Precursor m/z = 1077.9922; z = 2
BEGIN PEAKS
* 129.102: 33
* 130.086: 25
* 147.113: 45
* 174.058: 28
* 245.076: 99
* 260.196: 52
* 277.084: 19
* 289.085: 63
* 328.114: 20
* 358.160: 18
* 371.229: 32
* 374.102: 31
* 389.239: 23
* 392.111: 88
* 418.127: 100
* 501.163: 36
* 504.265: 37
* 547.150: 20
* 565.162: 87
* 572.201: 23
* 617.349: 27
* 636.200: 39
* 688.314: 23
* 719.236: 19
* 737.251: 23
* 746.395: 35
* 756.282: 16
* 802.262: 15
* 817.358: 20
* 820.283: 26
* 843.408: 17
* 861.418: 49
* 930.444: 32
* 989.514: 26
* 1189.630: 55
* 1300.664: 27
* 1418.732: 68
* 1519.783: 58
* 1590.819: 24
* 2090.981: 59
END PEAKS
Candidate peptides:
* (ac)-MDEM(ox)ATTQISKDELDELK (99%)
Monoisotopic mass: 2153.9708 Da
Intensity explained: 89%
Bonds covered: 15 of 17
Residues the ladder does not order: T7-Q8, I9-S10
Fragment ions:
b3	418.13
DE internal	245.08
DEM(ox) internal	392.11
b4	565.16
y12	1418.73
b2	289.09
y13	1519.78
y10	1189.63
y2	260.20
y7	861.42
y1	147.11
b5	636.20
y4	504.27
b4-CH4SO	501.16
y6	746.40
y1-H2O	129.10
y3-H2O	371.23
DEM(ox)-H2O internal	374.10
b1	174.06
y11-NH3	1300.66
y5	617.35
b7-H2O	820.28
y8	989.51
y1-NH3	130.09
y14	1590.82
y3	389.24
b5-CH4SO	572.20
b6	737.25
b4-H2O	547.15
b14-H2O^2	817.36
EM(ox) internal	277.08
b6-H2O	719.24
DEL internal	358.16
y7-H2O	843.41

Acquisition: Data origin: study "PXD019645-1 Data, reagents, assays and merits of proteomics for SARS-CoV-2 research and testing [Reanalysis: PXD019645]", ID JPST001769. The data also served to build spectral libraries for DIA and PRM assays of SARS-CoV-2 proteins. Cleaved with trypsin. The mass spectrometer was Orbitrap Fusion Lumos.